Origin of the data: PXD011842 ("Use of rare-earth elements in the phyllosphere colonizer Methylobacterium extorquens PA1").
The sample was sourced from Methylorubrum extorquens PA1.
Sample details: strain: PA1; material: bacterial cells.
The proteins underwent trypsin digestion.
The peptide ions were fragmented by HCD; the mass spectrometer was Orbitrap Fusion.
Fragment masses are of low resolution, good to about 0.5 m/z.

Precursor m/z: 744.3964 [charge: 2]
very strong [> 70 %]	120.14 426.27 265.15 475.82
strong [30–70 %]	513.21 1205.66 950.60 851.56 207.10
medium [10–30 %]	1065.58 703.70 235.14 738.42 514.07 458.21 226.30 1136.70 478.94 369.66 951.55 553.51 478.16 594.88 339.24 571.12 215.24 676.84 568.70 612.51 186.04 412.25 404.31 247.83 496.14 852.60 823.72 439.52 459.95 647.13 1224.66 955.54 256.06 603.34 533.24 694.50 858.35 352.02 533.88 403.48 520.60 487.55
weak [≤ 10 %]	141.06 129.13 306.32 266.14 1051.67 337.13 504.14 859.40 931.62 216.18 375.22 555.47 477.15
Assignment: GGRLEPQLVDASFV (prob. 99%)
Mods: none
Elemental formula: C66H106N18O21
Precursor mass error: +0.2 ppm
Bond coverage: 7 of 13
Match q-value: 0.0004
Protein: Methenyltetrahydromethanopterin cyclohydrolase (mch, A0A1P8QVI0)
Location: 310-323
Measured neutral mass: 1486.778 Da
Order not fixed by the main ion series: G1-E5, P6-Q7, F13-V14
Peak annotations:
120.14 imm. F
265.15 y2
426.27 b8++
475.82 b9++
513.21 b5
514.07 b5 isotope
612.51 b12++
738.42 b7
851.56 b8
852.60 b8 isotope
950.60 b9
951.55 b9 isotope
1065.58 b10
1136.70 b11
1205.66 b12-H2O